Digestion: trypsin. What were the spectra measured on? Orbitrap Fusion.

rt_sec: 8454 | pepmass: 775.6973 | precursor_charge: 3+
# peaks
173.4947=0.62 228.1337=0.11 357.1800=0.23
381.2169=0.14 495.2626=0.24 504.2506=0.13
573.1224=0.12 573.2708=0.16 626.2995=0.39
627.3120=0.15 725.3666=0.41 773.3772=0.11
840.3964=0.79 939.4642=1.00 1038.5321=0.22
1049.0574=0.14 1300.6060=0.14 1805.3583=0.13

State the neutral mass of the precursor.
That works out to 2324.070 Da: (m/z − 1.00728) × 3.

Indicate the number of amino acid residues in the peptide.
Residue count: 20.

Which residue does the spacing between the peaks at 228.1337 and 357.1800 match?
Spacing 129.0463 -> glutamate (E), residue mass 129.0426.

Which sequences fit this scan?
* INEFSISSFC[+58.0055]TVVDVMNFSK - 0.99

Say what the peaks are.
939.4642 y8, 840.3964 y7, 725.3666 y6, 626.2995 y5, 495.2626 y4, 357.1800 b3, 1038.5321 y9, 573.2708 b5-H2O, 381.2169 y3, 1300.6060 y11, 504.2506 b4, 228.1337 b2, 773.3772 b7-H2O

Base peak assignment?
The peak at m/z 939.4642 comes from y8, that is, the last 8 residues (VDVMNFSK), charge 1+.

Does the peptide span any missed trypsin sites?
Missed sites: 0.

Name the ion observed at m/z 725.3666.
Assignment for m/z 725.3666: y6, i.e. the last 6 residues (VMNFSK), charge 1+.